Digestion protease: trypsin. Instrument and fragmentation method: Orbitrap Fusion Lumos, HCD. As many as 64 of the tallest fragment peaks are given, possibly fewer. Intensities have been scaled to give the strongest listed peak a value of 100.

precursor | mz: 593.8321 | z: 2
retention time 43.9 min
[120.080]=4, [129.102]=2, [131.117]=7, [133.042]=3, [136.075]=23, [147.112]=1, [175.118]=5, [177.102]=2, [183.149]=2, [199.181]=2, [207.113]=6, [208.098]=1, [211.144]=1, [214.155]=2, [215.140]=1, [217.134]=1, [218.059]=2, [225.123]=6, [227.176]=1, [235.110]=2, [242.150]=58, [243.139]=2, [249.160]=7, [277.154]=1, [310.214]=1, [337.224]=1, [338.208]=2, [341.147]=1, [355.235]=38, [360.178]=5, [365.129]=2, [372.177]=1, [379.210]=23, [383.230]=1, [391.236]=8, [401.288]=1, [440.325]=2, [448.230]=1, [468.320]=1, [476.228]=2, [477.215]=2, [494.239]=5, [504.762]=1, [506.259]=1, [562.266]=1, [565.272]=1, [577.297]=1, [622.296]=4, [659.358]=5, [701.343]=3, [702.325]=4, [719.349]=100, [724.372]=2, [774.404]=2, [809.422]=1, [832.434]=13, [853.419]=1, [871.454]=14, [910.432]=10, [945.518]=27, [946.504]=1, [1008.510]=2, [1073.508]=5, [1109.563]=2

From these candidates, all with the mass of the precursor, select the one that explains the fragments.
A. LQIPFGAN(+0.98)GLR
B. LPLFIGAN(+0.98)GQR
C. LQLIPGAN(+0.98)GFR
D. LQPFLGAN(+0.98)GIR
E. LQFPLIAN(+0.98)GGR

C. Per candidate, the matched b and y ions number 5 for A, 2 for B, 12 for C, 3 for D and 3 for E.

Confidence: 99%
What each peak is: y7 at 719.349; b2 at 242.150; b3 at 355.235; y9 at 945.518; y3 at 379.210; y8 at 832.434; b2-NH3 at 225.123; y4 at 494.239; y1 at 175.118; y7 2+ at 360.178; imm. F at 120.080; y7-NH3 at 702.325; y6 at 622.296; a2 at 214.155; a4 at 440.325; b3-NH3 at 338.208; y4-H2O at 476.228; internal LI-CO at 199.181; internal IP-CO at 183.149; y4-NH3 at 477.215; b4 at 468.320; internal IP at 211.144; y5 at 565.272; b3-H2O at 337.224; internal LI at 227.176; internal PGAN(+0.98) at 341.147